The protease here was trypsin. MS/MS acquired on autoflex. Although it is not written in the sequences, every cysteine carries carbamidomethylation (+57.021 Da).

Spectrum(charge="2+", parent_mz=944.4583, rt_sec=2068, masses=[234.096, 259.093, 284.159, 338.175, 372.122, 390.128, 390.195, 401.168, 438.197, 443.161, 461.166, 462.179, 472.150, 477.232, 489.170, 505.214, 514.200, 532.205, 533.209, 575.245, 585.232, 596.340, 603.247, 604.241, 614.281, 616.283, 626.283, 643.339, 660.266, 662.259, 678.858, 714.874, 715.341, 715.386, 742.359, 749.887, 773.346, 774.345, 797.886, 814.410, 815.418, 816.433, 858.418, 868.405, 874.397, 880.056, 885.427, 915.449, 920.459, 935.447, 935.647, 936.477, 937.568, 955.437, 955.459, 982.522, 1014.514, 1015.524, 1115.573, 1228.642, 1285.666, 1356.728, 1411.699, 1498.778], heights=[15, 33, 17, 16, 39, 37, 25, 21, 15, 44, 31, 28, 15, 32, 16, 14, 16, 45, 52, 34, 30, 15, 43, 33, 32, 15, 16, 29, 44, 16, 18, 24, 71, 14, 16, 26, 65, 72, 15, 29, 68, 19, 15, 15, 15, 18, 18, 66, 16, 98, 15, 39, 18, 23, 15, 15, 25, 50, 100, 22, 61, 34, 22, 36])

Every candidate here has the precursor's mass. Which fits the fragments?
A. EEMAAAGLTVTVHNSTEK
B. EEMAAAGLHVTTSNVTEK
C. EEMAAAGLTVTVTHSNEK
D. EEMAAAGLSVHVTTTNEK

C.

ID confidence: confident
Ion assignments:
ion	m/z
b2	259.09
b3-H2O	372.12
b3	390.13
y3	390.20
b4-H2O	443.16
b4	461.17
y4	477.23
b5-H2O	514.20
b5	532.21
a6	575.25
b6-H2O	585.23
b6	603.25
y5	614.28
y12^2+	643.34
b7	660.27
y13^2+	678.86
y6	715.34
y15^2+	749.89
b8	773.35
b16-H2O^2+	797.89
y7	814.41
y16^2+	815.42
b9	874.40
y8	915.45
precursor-H2O^2+	935.45
b10-H2O	955.46
y9	1014.51
y10	1115.57
y11	1228.64
y12	1285.67
y13	1356.73
b14	1411.70
y15	1498.78